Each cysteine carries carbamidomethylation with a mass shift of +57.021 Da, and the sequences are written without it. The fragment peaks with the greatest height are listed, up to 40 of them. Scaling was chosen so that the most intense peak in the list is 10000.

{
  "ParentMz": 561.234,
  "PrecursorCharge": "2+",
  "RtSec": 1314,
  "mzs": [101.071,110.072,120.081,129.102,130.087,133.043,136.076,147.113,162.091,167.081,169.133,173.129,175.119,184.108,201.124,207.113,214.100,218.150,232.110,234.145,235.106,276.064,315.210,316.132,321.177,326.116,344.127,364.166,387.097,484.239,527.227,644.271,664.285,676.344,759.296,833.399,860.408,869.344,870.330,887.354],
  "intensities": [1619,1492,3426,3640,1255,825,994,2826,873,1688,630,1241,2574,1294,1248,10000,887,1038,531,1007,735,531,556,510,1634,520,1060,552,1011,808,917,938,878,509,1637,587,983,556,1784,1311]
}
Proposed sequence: SFQDCYSSK (almost certain, 99%)
Mods: only the fixed ones; Formula: C47H68N12O18S; Calculated monoisotopic mass: 1120.4495 Da; Bonds covered: 7 of 8
Peak assignments: immonium Q = 101.071 | immonium F = 120.081 | y1-H2O = 129.102 | y1-NH3 = 130.087 | immonium C(cam) = 133.043 | immonium Y = 136.076 | y1 = 147.113 | a2 = 207.113 | y2 = 234.145 | b2 = 235.106 | DC internal = 276.064 | y3 = 321.177 | y4 = 484.239 | y5 = 644.271 | y6 = 759.296 | y7-H2O = 869.344 | y7-NH3 = 870.330 | y7 = 887.354

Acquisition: The sample was taken from Homo sapiens. Sample details: material: liver tissue; method: LC-MS/MS, Q Exactive HF. Fragmented using HCD.